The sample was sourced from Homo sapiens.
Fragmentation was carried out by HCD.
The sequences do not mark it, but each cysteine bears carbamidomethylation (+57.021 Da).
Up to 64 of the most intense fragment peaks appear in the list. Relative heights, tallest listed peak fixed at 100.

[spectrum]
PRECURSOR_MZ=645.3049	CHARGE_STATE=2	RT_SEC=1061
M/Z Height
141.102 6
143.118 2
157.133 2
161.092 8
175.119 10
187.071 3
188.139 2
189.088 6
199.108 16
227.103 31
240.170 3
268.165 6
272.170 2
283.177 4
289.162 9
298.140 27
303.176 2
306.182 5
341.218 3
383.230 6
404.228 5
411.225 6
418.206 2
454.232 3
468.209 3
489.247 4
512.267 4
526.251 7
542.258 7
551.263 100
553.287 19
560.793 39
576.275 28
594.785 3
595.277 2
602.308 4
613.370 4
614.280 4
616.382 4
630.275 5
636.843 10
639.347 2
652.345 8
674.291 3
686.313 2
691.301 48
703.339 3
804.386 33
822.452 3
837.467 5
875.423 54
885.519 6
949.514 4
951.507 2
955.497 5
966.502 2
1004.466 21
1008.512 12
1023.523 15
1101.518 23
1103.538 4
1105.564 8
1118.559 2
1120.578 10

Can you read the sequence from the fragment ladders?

The precursor, m/z 645.3049 with charge state 2+, has neutral mass 1288.595 Da.

In the y series, reading runs from the C-terminus and begins at water plus a proton (19.018):
y1 175.119: +156.101 = R
y2 289.162: +114.043 = N
y3 418.206: +129.044 = E
y4 489.247: +71.041 = A
y5 576.275: +87.028 = S
y6 691.301: +115.026 = D
y7 804.386: +113.085 = L/I
y8 875.423: +71.037 = A
y9 1004.466: +129.043 = E
y10 1101.518: +97.052 = P
Last y ion to MH+: 188.08 = perhaps S + T (order unknown)

Combined: {188.08}PEALDSAENR. These steps give only the mass of each gap. L = Leu or Ile.

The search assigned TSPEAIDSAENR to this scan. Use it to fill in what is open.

188.08 = TS (calculated 188.080)
The peptide's calculated mass is 1288.590 Da.

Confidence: secure, 99%
Marked peaks:
161.09  a2
175.12  y1
189.09  b2
199.11  int PE-CO
227.10  int PE
289.16  y2
298.14  int PEA
411.23  int PEAI
418.21  y3
468.21  b5-H2O
489.25  y4
526.25  int PEAID
542.26  y10-H2O 2+
551.26  y10 2+
576.28  y5
594.79  y11 2+
691.30  y6
804.39  y7
875.42  y8
1004.47  y9
1101.52  y10